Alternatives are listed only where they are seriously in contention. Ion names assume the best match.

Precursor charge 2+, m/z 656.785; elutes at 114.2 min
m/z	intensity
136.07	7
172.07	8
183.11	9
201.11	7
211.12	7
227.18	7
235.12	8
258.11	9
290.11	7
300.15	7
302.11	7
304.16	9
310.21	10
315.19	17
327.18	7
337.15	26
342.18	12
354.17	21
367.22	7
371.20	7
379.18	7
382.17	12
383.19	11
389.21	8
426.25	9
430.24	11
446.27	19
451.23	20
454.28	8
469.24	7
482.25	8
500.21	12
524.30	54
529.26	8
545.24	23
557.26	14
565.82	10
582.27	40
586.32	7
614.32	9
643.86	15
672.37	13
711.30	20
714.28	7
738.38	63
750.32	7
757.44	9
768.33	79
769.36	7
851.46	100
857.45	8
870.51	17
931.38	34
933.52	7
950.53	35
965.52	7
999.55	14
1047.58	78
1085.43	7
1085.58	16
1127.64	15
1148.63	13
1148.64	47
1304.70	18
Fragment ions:
304.16 → y2
451.23 → y3
582.27 → y4
768.33 → y6
382.17 → b4
545.24 → b5
750.32 → y6-H2O
1085.43 → y9-NH3
714.28 → b7-NH3
183.11 → a2
Peptide call: [-17.0265]-QVGNYGEMFER (very strong, 99%)
Modified residues: cyclisation to pyroglutamate on the N-terminus | Theoretical neutral mass: 1311.5554 Da | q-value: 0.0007 | Observed mass: 1311.555 Da

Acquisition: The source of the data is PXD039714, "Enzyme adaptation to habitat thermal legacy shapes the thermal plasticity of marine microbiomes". Recorded for this sample: organism: marine sediment microbial community; material: marine sediment proteome. The proteins had been digested by trypsin. Instrument | TripleTOF 5600.